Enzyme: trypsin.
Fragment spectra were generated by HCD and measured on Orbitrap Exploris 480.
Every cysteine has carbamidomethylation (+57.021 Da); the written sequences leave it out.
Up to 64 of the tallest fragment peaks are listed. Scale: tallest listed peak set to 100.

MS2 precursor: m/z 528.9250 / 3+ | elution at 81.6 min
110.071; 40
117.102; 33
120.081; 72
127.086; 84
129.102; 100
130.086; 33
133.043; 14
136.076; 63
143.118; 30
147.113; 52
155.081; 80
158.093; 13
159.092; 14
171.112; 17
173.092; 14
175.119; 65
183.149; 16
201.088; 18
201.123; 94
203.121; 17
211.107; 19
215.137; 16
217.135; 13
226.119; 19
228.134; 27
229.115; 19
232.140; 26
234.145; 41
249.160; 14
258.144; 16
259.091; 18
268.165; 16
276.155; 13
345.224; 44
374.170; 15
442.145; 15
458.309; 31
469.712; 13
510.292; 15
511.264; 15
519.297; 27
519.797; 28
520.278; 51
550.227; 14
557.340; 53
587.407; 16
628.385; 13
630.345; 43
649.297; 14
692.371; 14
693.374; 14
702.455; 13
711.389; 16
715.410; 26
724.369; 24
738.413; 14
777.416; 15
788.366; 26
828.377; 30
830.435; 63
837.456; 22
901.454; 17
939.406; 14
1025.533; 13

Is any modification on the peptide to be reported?
No, there is none to report.

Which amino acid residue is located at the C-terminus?
Lysine, written K.

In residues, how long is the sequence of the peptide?
A total of 13 residues.

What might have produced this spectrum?
VAEEMTFFPKEEK
Conf.: high, 99%

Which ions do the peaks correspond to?
imm. F = 120.08, y1-H2O = 129.10, y1-NH3 = 130.09, a2 = 143.12, y1 = 147.11, b2 = 171.11, y2-H2O = 258.14, y2 = 276.16, y5 = 630.35, y6 = 777.42, y8 = 1025.53

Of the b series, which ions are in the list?
b2.